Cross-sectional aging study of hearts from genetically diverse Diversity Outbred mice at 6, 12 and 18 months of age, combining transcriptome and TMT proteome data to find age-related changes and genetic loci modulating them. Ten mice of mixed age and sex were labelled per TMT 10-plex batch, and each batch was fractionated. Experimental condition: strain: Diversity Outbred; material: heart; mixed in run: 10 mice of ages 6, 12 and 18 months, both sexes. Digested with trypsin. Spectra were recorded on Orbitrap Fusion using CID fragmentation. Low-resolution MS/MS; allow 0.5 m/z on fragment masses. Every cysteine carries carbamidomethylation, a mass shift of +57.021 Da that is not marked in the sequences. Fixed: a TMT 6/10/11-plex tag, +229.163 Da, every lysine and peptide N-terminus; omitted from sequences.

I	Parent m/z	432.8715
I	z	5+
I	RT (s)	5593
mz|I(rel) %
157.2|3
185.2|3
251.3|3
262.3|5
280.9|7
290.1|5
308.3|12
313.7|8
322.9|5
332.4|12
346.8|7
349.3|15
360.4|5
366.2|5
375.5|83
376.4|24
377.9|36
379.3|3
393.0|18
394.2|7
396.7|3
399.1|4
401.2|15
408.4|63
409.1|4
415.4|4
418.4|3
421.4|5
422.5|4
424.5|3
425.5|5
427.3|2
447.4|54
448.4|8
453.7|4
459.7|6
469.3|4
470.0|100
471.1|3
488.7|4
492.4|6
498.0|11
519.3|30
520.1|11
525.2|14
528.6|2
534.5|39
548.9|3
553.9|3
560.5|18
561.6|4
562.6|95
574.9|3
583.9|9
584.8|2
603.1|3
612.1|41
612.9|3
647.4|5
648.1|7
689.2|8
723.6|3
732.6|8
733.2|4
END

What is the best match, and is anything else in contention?
RRIEPLEVALGHLAK
ID confidence: 99%

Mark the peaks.
349.3 = y4++, 375.5 = b7+++, 377.9 = y5++, 393.0 = b4++, 408.4 = b8+++, 447.4 = y2, 448.4 = y2 iso1, 470.0 = y7++, 498.0 = b6++, 519.3 = y8++, 534.5 = b12+++, 560.5 = y3, 561.6 = y3 iso1, 562.6 = b7++, 583.9 = y9++, 612.1 = b8++